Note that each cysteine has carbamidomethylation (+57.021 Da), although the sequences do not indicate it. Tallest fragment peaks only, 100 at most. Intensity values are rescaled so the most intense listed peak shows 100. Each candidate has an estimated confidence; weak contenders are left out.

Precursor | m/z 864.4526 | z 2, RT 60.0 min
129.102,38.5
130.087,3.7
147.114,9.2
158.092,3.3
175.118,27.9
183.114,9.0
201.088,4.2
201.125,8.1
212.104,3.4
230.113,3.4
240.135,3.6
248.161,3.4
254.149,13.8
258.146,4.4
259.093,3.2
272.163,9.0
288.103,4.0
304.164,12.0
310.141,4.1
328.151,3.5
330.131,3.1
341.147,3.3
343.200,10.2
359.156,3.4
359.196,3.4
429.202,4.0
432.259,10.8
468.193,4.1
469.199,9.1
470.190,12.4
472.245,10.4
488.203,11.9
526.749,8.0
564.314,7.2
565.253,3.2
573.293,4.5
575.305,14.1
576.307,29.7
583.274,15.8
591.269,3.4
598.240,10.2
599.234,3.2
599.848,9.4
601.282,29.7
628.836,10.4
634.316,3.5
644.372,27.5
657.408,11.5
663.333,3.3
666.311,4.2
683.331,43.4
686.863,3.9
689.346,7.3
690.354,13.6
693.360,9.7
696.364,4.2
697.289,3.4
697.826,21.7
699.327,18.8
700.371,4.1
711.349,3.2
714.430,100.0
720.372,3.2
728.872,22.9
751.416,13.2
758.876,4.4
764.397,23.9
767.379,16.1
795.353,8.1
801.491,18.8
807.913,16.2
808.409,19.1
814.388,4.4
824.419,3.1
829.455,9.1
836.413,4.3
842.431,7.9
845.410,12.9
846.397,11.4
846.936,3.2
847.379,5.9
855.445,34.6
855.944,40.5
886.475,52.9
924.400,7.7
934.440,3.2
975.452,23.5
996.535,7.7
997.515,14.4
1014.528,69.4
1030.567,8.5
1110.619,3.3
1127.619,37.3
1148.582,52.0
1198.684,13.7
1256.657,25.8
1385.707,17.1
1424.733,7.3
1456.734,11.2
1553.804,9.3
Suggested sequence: LSAAEEIQGDGPKKER (99%)
Error: +3.3 ppm | Share of listed intensity explained: 58% | Backbone bonds with an ion: 14 of 15 | Source protein: Protein PAT1 homolog 1 (PATL1, Q86TB9) | Protein positions: 443-458 | Neutral mass: 1726.891 Da | Residues whose order the peaks leave open: P12-K13
Marked peaks: 175.118 is y1 +R, 304.164 is y2 +E, 432.259 is y3 +K, 657.408 is y5 +PK, 714.430 is y6 +G, 829.455 is y7 +D, 886.475 is y8 +G, 1014.528 is y9 +Q, 1127.619 is y10 +I, 564.314 is y10++, 1256.657 is y11 +E, 628.836 is y11++, 1385.707 is y12 +E, 693.360 is y12++, 1456.734 is y13 +A, 728.872 is y13++, 764.397 is y14++ +A, 807.913 is y15++ +S, 201.125 is b2 +LS, 272.163 is b3 +A, 343.200 is b4 +A, 472.245 is b5 +E, 601.282 is b6 +E, 842.431 is b8 +IQ, 1424.733 is b14, 1553.804 is b15 +E, 158.092 is y1-NH3, 996.535 is y9-H2O, 997.515 is y9-NH3, 720.372 is y13-NH3++, 183.114 is b2-H2O, 254.149 is b3-H2O, 583.274 is b6-H2O, 696.364 is b7-H2O, 824.419 is b8-H2O, 573.293 is a6, 855.445 is prec-H2O++, 855.944 is prec-NH3++, 201.088 is int. AE, 212.104 is int. SAA-H2O, 230.113 is int. SAA, 240.135 is int. KE-H2O, 258.146 is int. KE, 259.093 is int. EE, 330.131 is int. AEE, 359.156 is int. SAAE, 808.409 is y15++ 13C

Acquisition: The biological source of the sample is Homo sapiens. Conditions of this sample: strain: HCC1937; material: cells; extract: HLA class I bound peptides (immunoprecipitation); method: Q Exactive. Peptides were fragmented with HCD.